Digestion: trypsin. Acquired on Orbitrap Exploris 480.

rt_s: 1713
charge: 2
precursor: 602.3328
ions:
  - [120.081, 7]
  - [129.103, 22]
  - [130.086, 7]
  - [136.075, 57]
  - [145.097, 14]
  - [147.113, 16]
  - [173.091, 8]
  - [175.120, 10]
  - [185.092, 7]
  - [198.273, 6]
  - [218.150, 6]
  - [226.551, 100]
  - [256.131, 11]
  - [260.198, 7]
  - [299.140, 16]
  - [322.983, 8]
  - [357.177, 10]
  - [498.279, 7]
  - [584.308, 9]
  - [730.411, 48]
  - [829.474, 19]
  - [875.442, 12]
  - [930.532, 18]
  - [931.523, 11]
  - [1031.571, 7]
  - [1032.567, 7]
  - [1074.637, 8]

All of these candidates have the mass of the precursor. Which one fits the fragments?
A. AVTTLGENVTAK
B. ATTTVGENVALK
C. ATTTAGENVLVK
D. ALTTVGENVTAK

Choice B, ATTTVGENVALK. Series b and y, matched ions: 2 for A, 7 for B, 5 for C and 2 for D.

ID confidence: 0.99
Fragment annotation:
y1	147.11
y2	260.20
y7	730.41
y8	829.47
y9	930.53
y10	1031.57
b2	173.09
y1-18	129.10
y1-17	130.09
b3-18	256.13
b4-18	357.18
a2	145.10
y10 iso1	1032.57